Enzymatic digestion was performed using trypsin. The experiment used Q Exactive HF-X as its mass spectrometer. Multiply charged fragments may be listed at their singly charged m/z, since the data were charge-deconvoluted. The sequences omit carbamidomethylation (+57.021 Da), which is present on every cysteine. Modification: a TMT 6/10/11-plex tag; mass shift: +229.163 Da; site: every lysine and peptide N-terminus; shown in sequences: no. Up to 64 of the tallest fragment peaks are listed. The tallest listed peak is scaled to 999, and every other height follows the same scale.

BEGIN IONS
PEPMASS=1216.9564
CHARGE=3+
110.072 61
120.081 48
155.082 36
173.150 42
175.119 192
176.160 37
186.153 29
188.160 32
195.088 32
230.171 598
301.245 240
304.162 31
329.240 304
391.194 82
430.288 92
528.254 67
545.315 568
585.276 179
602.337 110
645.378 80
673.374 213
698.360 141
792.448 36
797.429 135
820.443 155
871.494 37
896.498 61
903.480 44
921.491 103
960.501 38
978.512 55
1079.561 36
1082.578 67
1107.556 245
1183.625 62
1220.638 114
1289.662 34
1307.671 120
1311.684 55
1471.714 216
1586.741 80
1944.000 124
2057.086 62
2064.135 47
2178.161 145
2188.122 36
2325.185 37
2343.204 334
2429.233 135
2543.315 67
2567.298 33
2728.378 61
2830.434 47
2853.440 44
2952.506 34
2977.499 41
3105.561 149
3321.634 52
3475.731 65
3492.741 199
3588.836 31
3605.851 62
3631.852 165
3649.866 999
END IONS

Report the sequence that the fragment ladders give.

Precursor: m/z 1216.9564; charge: 3+; neutral mass: 3647.847 Da.

y series | from C-terminus | start H2O + H+ (19.018):
y1 175.119: +156.101 = R
y2 304.162: +129.043 = E
y3 391.194: +87.032 = S
y4 528.254: +137.060 = H
y5 585.276: +57.022 = G
y6 698.360: +113.084 = L/I
y7 797.429: +99.069 = V
y8 896.498: +99.069 = V
y9 1082.578: +186.080 = W
y10 1183.625: +101.047 = T
y ion 1311.684: +128.059 = a gap consistent with Q, or A + G
y ion 1471.714: +160.030 = C(+57.02)
y ion 1586.741: +115.027 = D
y ion 1944.000: +357.259 = K(+229.16)
y ion 2057.086: +113.086 = L/I
y ion 2188.122: +131.036 = M
y ion 2429.233: +241.111 = residues left unassigned
y ion 2728.378: +299.145 = a gap consistent with L/I + W
Gap from the last y ion to MH+: 920.48 = residues left unassigned

b series (read from the N-terminus; start 1.007, a proton):
b1 329.240: +328.233 = V with the terminal +229.16
b2 430.288: +101.048 = T
b3 545.315: +115.027 = tentatively D
b4 602.337: +57.022 = G
b5 673.374: +71.037 = A
b6 820.443: +147.069 = F
b7 921.491: +101.048 = T
b8 978.512: +57.021 = G
b9 1107.556: +129.044 = E
b10 1220.638: +113.082 = L/I
b11 1307.671: +87.033 = S
b ion 2178.161: +870.490 = residues left unassigned
b ion 2567.298: +389.137 = residues left unassigned

The complement of y 2188.122 lies 154.07 from b 1307.671: a gap consistent with G + P

Reading, N- to C-terminus: VT{115.027}GAFTGELS{154.07}MLKDC{128.059}TWVVLGHSER (unresolved stretches are given as masses). Read L as L or I.

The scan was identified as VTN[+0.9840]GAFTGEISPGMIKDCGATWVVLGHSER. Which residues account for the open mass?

N[+0.9840] weighs 115.027, for the gap of 115.027.
PG weighs 154.074, for the gap of 154.07.
GA weighs 128.059, for the gap of 128.059.
Total: 3647.848 Da calculated, 3647.847 Da from the precursor.

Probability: 0.99
Fragment assignments: intact tag at 230.171; b3 at 545.315; b1 at 329.240; b9 at 1107.556; a1 at 301.245; y13 at 1471.714; b5 at 673.374; y1 at 175.119; y5 at 585.276; b6 at 820.443; b17 at 2178.161; y6 at 698.360; y7 at 797.429; y20 at 2429.233; y15 at 1944.000; b11 at 1307.671; b10 at 1220.638; b4 at 602.337; b7 at 921.491; b2 at 430.288; y3 at 391.194; y14 at 1586.741; a5 at 645.378; y9 at 1082.578; y4 at 528.254; y10 at 1183.625; y16 at 2057.086; imm. H at 110.072; y23 at 2728.378; y8 at 896.498; y12 at 1311.684; b8 at 978.512; imm. F at 120.081; b7-H2O at 903.480; b8-H2O at 960.501; internal PGMIKD at 871.494; y19-NH3 at 2325.185; internal PG at 155.082; y17 at 2188.122; a6 at 792.448; a9 at 1079.561; b11-H2O at 1289.662; b21 at 2567.298; internal GH at 195.088; y2 at 304.162